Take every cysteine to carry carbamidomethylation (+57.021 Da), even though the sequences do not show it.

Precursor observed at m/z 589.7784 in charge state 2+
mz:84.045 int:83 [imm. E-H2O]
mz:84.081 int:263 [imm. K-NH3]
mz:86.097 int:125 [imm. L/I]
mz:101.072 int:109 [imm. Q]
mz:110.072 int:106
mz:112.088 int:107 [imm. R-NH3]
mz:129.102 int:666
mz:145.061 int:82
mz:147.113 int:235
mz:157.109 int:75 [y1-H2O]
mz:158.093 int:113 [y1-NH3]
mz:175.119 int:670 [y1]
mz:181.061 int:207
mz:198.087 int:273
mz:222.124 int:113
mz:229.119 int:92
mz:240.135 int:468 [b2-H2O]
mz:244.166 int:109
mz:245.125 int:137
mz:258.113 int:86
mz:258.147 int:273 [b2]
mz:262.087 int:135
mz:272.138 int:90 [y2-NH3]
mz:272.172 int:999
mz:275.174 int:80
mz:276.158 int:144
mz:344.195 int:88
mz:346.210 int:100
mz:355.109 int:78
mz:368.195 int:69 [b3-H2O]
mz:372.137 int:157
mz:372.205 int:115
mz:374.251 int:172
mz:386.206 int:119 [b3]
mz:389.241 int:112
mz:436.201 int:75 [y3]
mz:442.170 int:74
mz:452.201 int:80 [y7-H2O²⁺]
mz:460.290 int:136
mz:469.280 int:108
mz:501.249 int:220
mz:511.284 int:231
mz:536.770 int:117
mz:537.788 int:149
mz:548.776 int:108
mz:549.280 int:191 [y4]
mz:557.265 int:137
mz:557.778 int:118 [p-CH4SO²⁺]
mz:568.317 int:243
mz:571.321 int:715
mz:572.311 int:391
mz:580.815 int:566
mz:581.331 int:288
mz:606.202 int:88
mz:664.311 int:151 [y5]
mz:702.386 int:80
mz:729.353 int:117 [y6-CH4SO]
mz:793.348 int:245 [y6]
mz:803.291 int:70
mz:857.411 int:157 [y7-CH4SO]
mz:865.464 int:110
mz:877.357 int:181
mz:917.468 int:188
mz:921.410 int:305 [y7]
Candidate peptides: {"EKQEDIM(ox)NR": "near certain, 99%"}
Modifications: oxidation on M7
Molecular formula: C46H79N15O19S
Error: +2.1 ppm
Intensity explained: 32%
Bonds covered: 6 of 8
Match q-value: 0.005
Protein match: Nuclear pore complex protein Nup88 (NUP88, Q99567)
Species: Homo sapiens
Measured neutral mass: 1177.542 Da
Order not shown by the fragments: E1-K2, M7-N8

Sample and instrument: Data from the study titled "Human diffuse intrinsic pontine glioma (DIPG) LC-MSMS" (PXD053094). Organism of origin: Homo sapiens. Sample conditions: material: anti-Flag immunoprecipitate from whole-cell lysate; extract: Flag affinity pull-down, SDS-PAGE gel bands. Proteins were proteolysed with trypsin. Fragmentation by HCD; spectra measured on Q Exactive HF.